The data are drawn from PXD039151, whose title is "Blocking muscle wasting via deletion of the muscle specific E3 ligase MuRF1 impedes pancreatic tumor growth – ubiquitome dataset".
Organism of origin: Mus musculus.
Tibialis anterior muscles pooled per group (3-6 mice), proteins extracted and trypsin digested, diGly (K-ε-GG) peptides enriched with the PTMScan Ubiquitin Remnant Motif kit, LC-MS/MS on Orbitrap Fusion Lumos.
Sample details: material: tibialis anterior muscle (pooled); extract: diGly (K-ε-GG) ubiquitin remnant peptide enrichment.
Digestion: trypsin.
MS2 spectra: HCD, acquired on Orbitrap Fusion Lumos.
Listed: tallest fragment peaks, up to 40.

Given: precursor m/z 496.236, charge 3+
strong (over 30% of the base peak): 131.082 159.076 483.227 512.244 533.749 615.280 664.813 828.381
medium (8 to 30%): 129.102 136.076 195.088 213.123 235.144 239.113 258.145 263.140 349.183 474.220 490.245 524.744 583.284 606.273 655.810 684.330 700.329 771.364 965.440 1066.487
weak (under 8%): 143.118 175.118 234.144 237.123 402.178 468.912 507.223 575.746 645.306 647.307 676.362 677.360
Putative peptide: SAVYTHGSTAYSSR - very high, 99%
PTMs: none
Formula: C63H95N19O23
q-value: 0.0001
Protein match: Myomesin-1 (Myom1, Q62234)
Location: 36-49
Precursor neutral mass: 1485.686 Da
Stretches of unproven order: none
Annotated peaks: 483.23 y(9)++, 828.38 y(8), 131.08 a(2), 664.81 y(12)++, 615.28 y(11)++, 533.75 y(10)++, 159.08 b(2), 512.24 y(4), 965.44 y(9), 771.36 y(7), 349.18 y(3), 136.08 Y immonium, 583.28 y(5), 1066.49 y(10), 684.33 y(6), 239.11 internal TH, 655.81 y(12)-H2O++, 700.33 y(13)++, 235.14 internal VY-CO, 474.22 y(9)-H2O++, 606.27 y(11)-H2O++, 263.14 internal VY, 195.09 internal HG, 258.15 b(3), 524.74 y(10)-H2O++, 402.18 internal YTH, 175.12 y(1)